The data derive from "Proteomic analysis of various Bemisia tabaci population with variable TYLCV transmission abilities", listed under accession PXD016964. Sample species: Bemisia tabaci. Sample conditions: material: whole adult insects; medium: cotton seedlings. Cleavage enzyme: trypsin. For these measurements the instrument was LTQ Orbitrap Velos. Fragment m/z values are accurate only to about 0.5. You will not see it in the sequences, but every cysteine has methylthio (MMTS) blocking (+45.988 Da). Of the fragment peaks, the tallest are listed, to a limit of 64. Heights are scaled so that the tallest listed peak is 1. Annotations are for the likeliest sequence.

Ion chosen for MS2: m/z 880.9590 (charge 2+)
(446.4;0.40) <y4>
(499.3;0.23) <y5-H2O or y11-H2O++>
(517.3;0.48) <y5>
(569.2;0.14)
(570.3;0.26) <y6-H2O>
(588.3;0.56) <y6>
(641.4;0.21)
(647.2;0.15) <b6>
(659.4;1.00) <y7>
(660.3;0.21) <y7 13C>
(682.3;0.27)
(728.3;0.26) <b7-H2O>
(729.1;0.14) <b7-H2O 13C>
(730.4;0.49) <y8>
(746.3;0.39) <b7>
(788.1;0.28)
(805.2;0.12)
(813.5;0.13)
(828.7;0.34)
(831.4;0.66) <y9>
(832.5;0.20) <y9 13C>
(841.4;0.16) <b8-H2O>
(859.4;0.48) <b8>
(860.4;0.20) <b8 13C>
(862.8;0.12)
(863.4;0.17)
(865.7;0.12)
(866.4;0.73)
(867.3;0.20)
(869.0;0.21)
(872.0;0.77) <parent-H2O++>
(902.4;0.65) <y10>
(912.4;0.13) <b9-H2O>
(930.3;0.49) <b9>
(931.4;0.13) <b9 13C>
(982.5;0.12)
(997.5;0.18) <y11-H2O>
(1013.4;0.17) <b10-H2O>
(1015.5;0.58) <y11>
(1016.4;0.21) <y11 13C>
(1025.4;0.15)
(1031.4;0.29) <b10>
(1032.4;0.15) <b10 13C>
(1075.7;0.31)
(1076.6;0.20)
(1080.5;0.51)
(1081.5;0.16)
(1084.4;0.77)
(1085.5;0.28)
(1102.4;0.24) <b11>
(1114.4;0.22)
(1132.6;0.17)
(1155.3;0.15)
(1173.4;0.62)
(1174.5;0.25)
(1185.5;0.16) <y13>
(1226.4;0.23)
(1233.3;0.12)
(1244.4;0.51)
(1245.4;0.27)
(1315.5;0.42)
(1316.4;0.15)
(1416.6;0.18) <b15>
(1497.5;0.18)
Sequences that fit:
1) SMEDIAVIATAAAATVAR: 90%
Elemental formula: C74H129N21O26S | Bonds covered: 11 of 17 | Protein match: Uncharacterized protein (BEMITA_LOCUS11877, A0A9P0AK02) | Location: 73-90 | Taxon: Bemisia tabaci | Stretches of unproven order: S1-I5, V16-R18